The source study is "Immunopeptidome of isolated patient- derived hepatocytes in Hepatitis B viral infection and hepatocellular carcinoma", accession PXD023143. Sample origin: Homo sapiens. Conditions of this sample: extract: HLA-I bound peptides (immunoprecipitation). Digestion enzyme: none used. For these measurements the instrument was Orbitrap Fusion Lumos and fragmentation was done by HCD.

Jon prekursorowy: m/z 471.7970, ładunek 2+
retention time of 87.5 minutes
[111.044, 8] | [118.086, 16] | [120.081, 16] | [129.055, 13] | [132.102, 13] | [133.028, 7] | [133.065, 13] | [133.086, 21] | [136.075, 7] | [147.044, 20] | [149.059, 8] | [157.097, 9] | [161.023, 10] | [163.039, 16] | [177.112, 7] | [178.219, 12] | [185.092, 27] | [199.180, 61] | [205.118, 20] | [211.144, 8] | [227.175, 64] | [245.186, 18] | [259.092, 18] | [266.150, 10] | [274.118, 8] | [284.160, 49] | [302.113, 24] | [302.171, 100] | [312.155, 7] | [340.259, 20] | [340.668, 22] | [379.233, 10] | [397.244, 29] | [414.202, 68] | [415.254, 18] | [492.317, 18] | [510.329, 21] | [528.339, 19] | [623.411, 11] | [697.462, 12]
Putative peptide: ILISTLPSV (99%)
Mods: none; Molecular formula: C44H79N9O13; Theoretical neutral mass: 941.5797 Da; Share of listed intensity explained: 55%; Backbone bonds with an ion: 6 of 8; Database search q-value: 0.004; Neutral mass: 941.579 Da
Annotation:
[111.044, 8] <n/a> | [118.086, 16] <y1> | [120.081, 16] <n/a> | [129.055, 13] <n/a> | [132.102, 13] <n/a> | [133.028, 7] <n/a> | [133.065, 13] <n/a> | [133.086, 21] <n/a> | [136.075, 7] <n/a> | [147.044, 20] <n/a> | [149.059, 8] <n/a> | [157.097, 9] <internal-PS-CO> | [161.023, 10] <n/a> | [163.039, 16] <n/a> | [177.112, 7] <n/a> | [178.219, 12] <n/a> | [185.092, 27] <internal-PS> | [199.180, 61] <a2> | [205.118, 20] <y2> | [211.144, 8] <internal-LP> | [227.175, 64] <b2> | [245.186, 18] <n/a> | [259.092, 18] <n/a> | [266.150, 10] <n/a> | [274.118, 8] <n/a> | [284.160, 49] <y3-H2O> | [302.113, 24] <n/a> | [302.171, 100] <y3> | [312.155, 7] <n/a> | [340.259, 20] <b3> | [340.668, 22] <n/a> | [379.233, 10] <n/a> | [397.244, 29] <y4-H2O> | [414.202, 68] <n/a> | [415.254, 18] <y4> | [492.317, 18] <n/a> | [510.329, 21] <b5-H2O> | [528.339, 19] <b5> | [623.411, 11] <b6-H2O> | [697.462, 12] <n/a>